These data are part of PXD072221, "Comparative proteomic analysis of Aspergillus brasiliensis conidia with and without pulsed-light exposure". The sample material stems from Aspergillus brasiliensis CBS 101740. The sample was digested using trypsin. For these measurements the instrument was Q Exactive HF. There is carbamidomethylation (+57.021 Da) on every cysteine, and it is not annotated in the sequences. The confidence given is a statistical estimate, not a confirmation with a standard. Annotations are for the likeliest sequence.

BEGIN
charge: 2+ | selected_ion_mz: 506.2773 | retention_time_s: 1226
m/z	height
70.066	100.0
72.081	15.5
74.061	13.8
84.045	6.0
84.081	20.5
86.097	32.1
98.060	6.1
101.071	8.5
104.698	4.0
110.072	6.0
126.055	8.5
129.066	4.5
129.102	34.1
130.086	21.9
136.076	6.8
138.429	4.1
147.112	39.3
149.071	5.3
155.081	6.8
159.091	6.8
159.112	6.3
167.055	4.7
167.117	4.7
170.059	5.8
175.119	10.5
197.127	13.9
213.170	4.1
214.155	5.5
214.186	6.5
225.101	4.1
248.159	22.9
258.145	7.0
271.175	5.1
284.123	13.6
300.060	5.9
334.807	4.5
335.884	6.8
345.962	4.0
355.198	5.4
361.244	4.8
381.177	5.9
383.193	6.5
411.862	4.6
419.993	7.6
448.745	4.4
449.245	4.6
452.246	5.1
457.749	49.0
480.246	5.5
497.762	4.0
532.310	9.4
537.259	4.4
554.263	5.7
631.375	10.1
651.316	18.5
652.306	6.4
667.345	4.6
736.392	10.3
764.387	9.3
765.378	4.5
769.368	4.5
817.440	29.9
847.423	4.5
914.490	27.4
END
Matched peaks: 147.112 y1, 248.159 y2, 361.244 y3, 532.310 y5, 631.375 y6, 817.440 y8, 914.490 y9, 457.749 y9++, 381.177 b4, 480.246 b5, 537.259 b6, 651.316 b7, 764.387 b8, 129.102 y1-H2O, 130.086 y1-NH3, 258.145 y5-NH3++, 448.745 y9-H2O++, 847.423 b9-H2O, 167.117 a2, 452.246 a5, 736.392 a8, 497.762 parent-NH3++, 155.081 internal PG, 284.123 internal PGE, 383.193 internal PGEV, 70.066 imm(P), 72.081 imm(V), 74.061 imm(T), 84.045 imm(E-H2O), 84.081 imm(K-NH3), 86.097 imm(L/I), 449.245 y9-H2O++ M+1
Potential peptides:
1. PPGEVGNLTK | 0.99
PTMs: none; Molecular formula: C44H74N12O15; Calculated mass: 1010.5397 Da; Error: +0.4 ppm; Cleavages seen: 8 of 9; From protein: Uncharacterized protein (ASPBRDRAFT_191808, A0A1L9UV60); Residues: 102-111; Measured neutral mass: 1010.540 Da; Order not fixed by the main ion series: G3-E4